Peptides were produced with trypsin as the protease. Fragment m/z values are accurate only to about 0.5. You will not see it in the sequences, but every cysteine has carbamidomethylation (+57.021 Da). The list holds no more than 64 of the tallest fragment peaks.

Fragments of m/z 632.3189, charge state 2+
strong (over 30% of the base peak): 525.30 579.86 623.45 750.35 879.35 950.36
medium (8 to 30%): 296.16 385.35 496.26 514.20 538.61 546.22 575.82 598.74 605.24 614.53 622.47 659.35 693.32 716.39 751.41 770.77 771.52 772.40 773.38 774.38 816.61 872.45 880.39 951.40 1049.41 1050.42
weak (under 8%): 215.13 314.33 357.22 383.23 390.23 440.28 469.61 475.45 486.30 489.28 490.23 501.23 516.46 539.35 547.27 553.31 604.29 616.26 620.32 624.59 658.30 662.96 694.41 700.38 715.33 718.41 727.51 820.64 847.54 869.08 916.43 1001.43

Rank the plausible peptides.
ITVAEGFNDAAR [0.99]

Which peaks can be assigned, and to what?
215.13 b(2)
296.16 b(3)-H2O
357.22 a(4)
385.35 b(4)
440.28 y(8)^2
486.30 a(5)
496.26 b(5)-H2O
514.20 b(5)
525.30 y(10)^2
546.22 y(5)
547.27 y(5) isotope
553.31 b(6)-H2O
575.82 y(11)^2
623.45 p-H2O^2
693.32 y(6)
694.41 y(6) isotope
700.38 b(7)-H2O
718.41 b(7)
750.35 y(7)
751.41 y(7) isotope
879.35 y(8)
880.39 y(8) isotope
950.36 y(9)
951.40 y(9) isotope
1001.43 b(10)-NH3
1049.41 y(10)
1050.42 y(10) isotope

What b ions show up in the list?
b2, b4, b5 and b7.

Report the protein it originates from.
Succinate--CoA ligase [GDP-forming] subunit beta, mitochondrial (A0A8W8LVV8), residues 416 to 427; it is shared, with other genes numbering 3.

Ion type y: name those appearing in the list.
y5, y6, y7, y8, y9, y10 and y11.

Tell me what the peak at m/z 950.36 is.
You are looking at y(9) at m/z 950.36, which corresponds to the last 9 residues (AEGFNDAAR), charge 1+.